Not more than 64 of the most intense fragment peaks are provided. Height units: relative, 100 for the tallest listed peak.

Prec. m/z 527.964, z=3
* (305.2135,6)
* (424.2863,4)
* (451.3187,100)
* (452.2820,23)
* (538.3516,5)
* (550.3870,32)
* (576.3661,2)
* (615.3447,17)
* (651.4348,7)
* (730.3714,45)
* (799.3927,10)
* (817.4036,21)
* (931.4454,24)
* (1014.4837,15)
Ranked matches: {"(+304.21)-FYDSNTVK(+304.21)": "firm"}
Modifications: a TMTpro tag on the N-terminus and a TMTpro tag on K8
Monoisotopic mass: 1580.8696 Da
Matched intensity: 98%
Protein: Serine/threonine-protein kinase PAK 2 (PAK2, Q13177)
Precursor neutral mass: 1580.870 Da
Stretches of unproven order: none
Peak identities: y1 at 451.32, b3 at 730.37, y2 at 550.39, b5 at 931.45, b1 at 452.28, b4 at 817.40, b2 at 615.34, b6-H2O at 1014.48, b4-H2O at 799.39, y3 at 651.43, whole tag at 305.21, a1 at 424.29

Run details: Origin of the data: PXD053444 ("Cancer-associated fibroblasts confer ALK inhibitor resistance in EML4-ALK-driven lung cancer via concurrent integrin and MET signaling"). Taxon: Homo sapiens. The sample: run type: fraction series; extract: whole proteome (no phospho-enrichment); tmt channels: vehicle (DMSO) or ALK inhibitor (AL1), monoculture or coculture with fibroblasts, 4 replicates each; fraction: 18. The proteins underwent trypsin digestion. What were the spectra measured on? Q Exactive.